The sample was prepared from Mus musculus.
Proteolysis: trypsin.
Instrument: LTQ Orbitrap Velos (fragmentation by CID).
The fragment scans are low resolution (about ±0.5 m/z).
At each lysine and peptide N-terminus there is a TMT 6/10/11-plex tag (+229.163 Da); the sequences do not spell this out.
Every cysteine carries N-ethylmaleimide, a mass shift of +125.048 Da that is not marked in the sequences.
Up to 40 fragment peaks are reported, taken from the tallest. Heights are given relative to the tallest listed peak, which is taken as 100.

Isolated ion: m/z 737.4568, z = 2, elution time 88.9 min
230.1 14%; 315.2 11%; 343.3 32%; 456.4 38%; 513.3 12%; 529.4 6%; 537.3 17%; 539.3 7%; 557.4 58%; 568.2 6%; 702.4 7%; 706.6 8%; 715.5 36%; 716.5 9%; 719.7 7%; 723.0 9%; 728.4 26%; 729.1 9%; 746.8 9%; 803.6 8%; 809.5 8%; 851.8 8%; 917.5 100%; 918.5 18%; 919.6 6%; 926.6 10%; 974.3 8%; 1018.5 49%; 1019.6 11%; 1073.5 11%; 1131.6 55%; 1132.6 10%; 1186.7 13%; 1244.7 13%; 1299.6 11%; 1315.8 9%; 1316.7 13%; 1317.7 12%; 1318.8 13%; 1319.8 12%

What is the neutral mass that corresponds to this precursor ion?
1472.899 Da [(m/z − 1.00728) × 2].

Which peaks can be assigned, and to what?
{"y8": 917.5, "y9 +T": 1018.5, "y10 +L": 1131.6, "b1 +L": 343.3, "b2 +L": 456.4, "b3 +T": 557.4, "b7": 926.6, "b8 +F": 1073.5, "b9 +L": 1186.7, "b10 +L": 1299.6, "y7-NH3": 803.6, "b3-H2O": 539.3, "a1": 315.2, "a3": 529.4, "p-H2O++": 728.4, "y8 iso1": 918.5, "y9 iso1": 1019.6, "y10 iso1": 1132.6}

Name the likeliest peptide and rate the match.
LLTPGTNFLLR 99%

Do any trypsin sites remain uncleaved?
Zero missed sites.

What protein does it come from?
Adaptor-related protein 5 complex, sigma 1 subunit (Ap5s1, A2ANC6), residues 152 to 162.

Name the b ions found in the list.
b1, b2, b3, b7, b8, b9 and b10.